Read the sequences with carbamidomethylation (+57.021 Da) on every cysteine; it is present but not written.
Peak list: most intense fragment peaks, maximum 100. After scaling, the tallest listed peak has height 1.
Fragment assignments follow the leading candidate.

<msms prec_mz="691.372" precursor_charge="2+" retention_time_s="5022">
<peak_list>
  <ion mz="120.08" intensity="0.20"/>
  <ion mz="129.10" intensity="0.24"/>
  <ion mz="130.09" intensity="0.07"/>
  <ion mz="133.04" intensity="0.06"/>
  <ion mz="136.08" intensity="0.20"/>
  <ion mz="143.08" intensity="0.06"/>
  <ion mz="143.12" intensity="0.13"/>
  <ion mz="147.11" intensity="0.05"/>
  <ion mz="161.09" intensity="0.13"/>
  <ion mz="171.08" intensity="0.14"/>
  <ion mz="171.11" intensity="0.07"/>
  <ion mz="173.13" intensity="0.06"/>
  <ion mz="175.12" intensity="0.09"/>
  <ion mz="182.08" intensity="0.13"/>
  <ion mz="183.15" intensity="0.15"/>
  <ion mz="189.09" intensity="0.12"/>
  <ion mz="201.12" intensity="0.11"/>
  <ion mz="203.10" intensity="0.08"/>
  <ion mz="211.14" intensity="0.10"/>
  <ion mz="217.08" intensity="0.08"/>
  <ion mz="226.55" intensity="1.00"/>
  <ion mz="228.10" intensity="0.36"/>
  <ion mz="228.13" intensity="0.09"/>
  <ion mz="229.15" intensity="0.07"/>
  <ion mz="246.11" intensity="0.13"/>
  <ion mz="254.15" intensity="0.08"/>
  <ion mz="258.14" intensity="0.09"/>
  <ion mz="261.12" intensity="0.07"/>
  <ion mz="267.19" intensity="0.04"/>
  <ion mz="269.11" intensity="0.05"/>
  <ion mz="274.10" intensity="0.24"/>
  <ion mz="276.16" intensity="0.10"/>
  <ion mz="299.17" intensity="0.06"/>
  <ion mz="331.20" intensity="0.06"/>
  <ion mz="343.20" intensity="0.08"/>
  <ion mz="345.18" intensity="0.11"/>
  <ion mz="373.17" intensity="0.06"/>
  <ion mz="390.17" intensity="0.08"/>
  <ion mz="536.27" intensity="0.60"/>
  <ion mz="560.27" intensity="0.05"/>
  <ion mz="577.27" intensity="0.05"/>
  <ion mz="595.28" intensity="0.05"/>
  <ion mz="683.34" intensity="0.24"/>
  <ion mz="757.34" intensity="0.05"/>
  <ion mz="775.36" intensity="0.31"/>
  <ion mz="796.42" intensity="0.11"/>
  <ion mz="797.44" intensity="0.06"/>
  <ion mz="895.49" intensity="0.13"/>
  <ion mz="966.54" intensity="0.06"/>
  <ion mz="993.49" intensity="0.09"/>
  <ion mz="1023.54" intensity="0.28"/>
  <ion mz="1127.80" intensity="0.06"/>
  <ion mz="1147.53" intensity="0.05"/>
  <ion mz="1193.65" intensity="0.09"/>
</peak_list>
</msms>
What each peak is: y1 +K = 147.11, y2 +E = 276.16, y4 +PY = 536.27, y5 +F = 683.34, y6 +L = 796.42, y7 +V = 895.49, y8 +A = 966.54, y9 +G = 1023.54, y11 +GL = 1193.65, b2 +ST = 189.09, b3 +G = 246.11, y1-H2O = 129.10, y1-NH3 = 130.09, y2-H2O = 258.14, b2-H2O = 171.08, b3-H2O = 228.10, a2 = 161.09, GL-CO internal = 143.12, GL internal = 171.11, PY internal = 261.12, GLGA internal = 299.17, immonium F = 120.08, immonium Y = 136.08
Best match: STGLGAVLFPYEK [99%]
Mods: none
Backbone bonds with an ion: 10 of 12
Species: Fervidobacterium changbaicum
Precursor neutral mass: 1380.729 Da

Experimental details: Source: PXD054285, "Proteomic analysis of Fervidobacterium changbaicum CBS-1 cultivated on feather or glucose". Organism of origin: Fervidobacterium changbaicum. Experimental condition: strain: CBS-1; genome: CP026721. The peptides come from proteins digested with trypsin. Instrument | Orbitrap Exploris 480.